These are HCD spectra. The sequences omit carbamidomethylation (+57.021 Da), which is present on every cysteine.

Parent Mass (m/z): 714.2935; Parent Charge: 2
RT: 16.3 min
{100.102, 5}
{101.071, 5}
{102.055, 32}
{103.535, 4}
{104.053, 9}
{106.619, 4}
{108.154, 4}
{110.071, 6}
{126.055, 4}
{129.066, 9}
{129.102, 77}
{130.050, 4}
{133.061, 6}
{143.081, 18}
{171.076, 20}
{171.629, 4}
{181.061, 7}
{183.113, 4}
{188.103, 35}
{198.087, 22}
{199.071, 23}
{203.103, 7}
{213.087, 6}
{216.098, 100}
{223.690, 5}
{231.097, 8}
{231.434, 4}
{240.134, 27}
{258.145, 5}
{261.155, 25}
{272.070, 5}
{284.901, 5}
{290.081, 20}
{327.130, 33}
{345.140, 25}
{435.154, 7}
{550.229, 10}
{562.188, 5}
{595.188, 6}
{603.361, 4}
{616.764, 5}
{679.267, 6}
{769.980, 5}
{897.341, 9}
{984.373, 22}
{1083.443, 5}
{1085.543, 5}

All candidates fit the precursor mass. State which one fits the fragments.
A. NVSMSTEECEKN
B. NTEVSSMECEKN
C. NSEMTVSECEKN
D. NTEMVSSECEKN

The answer is NTEVSSMECEKN, option B. The counts of b and y ions that match are 4 for A, 9 for B, 4 for C and 7 for D.

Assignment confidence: near certain, 99%
Peak identities: 102.055 -> Imm-E, 104.053 -> Imm-M, 133.061 -> y1, 188.103 -> a2, 198.087 -> b2-H2O, 199.071 -> b2-NH3, 203.103 -> int TE-CO, 213.087 -> int TE-H2O, 216.098 -> b2, 231.097 -> int TE, 240.134 -> int EK-H2O, 258.145 -> int EK, 261.155 -> y2, 272.070 -> int EC-H2O, 290.081 -> int EC, 327.130 -> b3-H2O, 345.140 -> b3, 435.154 -> int SSME, 550.229 -> y4, 679.267 -> y5, 897.341 -> y7, 984.373 -> y8, 1083.443 -> y9